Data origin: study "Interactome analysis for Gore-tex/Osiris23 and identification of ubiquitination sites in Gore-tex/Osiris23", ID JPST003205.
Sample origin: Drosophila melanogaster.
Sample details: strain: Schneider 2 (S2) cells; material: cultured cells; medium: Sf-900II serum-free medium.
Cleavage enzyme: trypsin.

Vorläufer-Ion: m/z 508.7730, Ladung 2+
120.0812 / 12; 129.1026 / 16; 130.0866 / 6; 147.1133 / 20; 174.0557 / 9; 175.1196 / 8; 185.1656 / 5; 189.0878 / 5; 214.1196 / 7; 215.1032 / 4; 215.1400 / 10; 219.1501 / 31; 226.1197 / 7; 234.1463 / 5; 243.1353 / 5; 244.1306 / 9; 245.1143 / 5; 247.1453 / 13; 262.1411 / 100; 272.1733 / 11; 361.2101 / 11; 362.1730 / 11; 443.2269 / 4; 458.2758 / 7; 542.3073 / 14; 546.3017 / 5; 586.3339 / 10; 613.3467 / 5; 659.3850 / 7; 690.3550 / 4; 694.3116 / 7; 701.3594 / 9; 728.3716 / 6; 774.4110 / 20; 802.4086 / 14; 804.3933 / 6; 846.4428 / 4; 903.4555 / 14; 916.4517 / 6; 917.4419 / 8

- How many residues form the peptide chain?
  Number of residues: 8.

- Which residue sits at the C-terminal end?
  Arginine, written R.

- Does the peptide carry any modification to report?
  No.

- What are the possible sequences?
  1. IEDLENKR - 99%

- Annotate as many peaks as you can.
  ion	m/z
y1 +R	175.1196
y4 +ENK	546.3017
y5 +L	659.3850
y6 +D	774.4110
y7 +E	903.4555
b2 +IE	243.1353
y7-H2O++	443.2269
a2	215.1400
Another precursor seems to contribute: VNTDQSVPR (2+), giving b2 214.1196, y2 272.1733, y4 458.2758, y5 586.3339, y6 701.3594, y7 802.4086, y8 916.4517